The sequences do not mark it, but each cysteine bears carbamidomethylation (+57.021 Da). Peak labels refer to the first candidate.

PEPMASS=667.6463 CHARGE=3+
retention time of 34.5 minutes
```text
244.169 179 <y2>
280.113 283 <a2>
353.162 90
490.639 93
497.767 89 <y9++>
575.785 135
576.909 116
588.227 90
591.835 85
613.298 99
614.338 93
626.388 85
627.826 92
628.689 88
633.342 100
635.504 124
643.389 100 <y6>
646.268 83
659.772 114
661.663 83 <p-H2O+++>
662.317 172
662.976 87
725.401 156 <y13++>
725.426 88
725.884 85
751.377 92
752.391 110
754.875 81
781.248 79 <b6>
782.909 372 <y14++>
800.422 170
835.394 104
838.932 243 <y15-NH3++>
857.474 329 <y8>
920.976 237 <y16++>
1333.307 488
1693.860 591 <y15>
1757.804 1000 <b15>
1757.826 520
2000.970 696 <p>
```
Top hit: CFEDNDIIHVN(deam)GKVDPK - fairly confident, 95%
Modifications: deamidation on N11
Formula: C86H133N23O30S
Mass error: -6.9 ppm
Order taken from the database: N5-D6, V10-N11, G12-D15, P16-K17

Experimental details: Sample organism: Arabidopsis thaliana. The sample was digested using trypsin. Instrument = timsTOF Pro; fragmentation = CID.